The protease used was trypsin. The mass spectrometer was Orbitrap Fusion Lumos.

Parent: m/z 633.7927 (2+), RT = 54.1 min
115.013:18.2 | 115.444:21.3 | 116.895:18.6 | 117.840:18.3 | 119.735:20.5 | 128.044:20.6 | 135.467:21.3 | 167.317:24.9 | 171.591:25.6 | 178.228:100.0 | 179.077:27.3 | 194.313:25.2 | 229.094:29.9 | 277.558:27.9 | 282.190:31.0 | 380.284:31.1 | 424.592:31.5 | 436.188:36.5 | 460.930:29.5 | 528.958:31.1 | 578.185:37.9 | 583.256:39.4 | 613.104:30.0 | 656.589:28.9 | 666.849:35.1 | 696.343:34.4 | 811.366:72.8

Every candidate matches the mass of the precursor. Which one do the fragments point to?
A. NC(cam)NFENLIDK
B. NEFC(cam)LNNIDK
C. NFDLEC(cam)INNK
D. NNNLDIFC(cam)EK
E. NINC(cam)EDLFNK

Answer: D
How many b and y ions does each candidate match? 0 for A, 0 for B, 0 for C, 5 for D and 0 for E.

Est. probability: 0.99
Labelled peaks: 229.094 = b2, 436.188 = y3, 583.256 = y4, 696.343 = y5, 811.366 = y6